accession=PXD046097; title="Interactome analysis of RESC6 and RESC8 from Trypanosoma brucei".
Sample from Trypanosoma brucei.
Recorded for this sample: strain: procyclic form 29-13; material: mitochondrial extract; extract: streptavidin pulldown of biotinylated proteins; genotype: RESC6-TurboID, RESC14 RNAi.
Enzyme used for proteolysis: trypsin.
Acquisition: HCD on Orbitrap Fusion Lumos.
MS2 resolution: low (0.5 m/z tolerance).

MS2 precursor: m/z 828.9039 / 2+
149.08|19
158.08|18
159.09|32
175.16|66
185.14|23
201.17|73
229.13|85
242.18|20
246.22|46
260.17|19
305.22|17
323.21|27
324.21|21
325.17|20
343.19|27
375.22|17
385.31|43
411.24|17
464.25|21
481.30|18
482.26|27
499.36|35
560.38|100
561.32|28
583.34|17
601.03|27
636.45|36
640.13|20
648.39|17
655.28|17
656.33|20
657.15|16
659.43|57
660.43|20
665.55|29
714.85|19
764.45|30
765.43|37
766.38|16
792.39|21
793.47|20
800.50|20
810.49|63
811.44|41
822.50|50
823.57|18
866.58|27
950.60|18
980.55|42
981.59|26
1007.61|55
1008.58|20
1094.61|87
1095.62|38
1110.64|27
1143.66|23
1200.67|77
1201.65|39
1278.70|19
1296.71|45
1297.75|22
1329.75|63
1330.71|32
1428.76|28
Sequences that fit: {"EVVEGYNTEHNPLR": "confident, 99%"}
Mods: none
Formula: C71H109N21O25
Monoisotopic mass: 1655.7903 Da
Mass error: +1.7 ppm
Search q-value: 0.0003
Source protein: oxoglutarate dehydrogenase (succinyl-transferring) (Tb11.01.1740, Q383T1)
Precursor neutral mass: 1655.793 Da
Order taken from the database: P12-L13
Peak annotations: {"y1-17": 158.08, "y1": 175.16, "a2": 201.17, "b2": 229.13, "y3": 385.31, "y4-18": 481.30, "y4": 499.36, "y10(2+)": 601.03, "y5": 636.45, "y11-18(2+)": 656.33, "b6-18": 659.43, "b6-18 isotope": 660.43, "y11(2+)": 665.55, "y12(2+)": 714.85, "y13(2+)": 764.45, "y6": 765.43, "y6 isotope": 766.38, "y7": 866.58, "y8": 980.55, "y8 isotope": 981.59, "y9": 1143.66, "y10": 1200.67, "y10 isotope": 1201.65, "y11": 1329.75, "y11 isotope": 1330.71, "y12": 1428.76}